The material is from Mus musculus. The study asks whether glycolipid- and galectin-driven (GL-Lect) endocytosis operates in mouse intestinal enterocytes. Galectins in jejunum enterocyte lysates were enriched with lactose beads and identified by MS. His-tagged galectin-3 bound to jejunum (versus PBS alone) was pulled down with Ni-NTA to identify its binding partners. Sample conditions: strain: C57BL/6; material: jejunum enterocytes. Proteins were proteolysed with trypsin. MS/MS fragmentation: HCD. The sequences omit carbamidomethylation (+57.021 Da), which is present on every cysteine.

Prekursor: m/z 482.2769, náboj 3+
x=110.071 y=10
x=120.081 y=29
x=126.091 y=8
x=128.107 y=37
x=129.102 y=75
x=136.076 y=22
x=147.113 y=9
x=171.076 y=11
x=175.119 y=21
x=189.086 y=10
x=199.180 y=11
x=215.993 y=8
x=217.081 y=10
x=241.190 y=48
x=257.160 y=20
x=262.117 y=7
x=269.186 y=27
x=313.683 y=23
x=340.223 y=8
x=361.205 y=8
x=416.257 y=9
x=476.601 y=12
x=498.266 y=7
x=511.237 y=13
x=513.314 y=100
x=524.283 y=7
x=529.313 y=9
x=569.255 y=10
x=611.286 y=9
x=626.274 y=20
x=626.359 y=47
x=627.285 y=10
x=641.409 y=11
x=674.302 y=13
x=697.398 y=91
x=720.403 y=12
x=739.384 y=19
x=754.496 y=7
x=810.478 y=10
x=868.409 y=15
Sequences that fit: not identified